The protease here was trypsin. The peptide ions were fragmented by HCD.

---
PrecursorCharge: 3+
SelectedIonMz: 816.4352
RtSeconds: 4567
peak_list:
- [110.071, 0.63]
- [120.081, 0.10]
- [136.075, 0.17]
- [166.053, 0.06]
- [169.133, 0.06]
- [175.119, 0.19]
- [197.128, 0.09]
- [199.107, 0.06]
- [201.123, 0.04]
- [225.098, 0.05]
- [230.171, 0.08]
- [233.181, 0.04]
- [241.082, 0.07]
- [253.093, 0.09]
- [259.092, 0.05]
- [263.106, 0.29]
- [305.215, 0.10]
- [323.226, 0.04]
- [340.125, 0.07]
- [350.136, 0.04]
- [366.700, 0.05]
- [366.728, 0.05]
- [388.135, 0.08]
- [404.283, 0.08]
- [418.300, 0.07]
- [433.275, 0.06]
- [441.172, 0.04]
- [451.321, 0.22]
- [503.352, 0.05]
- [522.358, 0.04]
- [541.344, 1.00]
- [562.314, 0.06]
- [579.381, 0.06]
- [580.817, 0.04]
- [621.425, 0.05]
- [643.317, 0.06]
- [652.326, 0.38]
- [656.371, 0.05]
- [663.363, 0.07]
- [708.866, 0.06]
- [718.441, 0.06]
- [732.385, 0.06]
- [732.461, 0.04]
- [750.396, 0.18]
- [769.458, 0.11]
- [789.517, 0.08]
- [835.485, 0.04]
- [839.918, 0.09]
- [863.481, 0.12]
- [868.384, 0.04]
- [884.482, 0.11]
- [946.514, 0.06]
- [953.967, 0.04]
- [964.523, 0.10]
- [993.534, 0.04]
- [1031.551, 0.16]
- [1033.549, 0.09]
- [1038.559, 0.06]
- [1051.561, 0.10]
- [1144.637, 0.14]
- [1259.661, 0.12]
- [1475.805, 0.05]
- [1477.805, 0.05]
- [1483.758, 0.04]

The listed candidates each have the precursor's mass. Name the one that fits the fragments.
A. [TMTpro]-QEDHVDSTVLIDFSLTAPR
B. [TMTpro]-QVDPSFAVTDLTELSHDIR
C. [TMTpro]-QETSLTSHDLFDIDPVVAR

Selected: C, [TMTpro]-QETSLTSHDLFDIDPVVAR. Count of matched b and y ions: 3 for A, 3 for B and 20 for C.

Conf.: strong
Interpreted peaks:
  110.071 H immonium
  120.081 F immonium
  169.133 int PV-CO
  175.119 y1
  197.128 int PV
  201.123 int SL
  225.098 int SH
  253.093 int HD
  305.215 cleaved tag
  340.125 int SHD
  433.275 b1
  441.172 int TSHD
  541.344 y5
  562.314 b2
  643.317 b9-H2O^2
  652.326 b9^2
  656.371 y6
  663.363 b3
  708.866 b10^2
  732.385 b4-H2O
  750.396 b4
  769.458 y7
  835.485 a5
  839.918 b12^2
  863.481 b5
  884.482 y8
  946.514 b6-H2O
  953.967 b14^2
  964.523 b6
  1031.551 y9
  1033.549 b7-H2O
  1051.561 b7
  1144.637 y10
  1259.661 y11
  1483.758 y13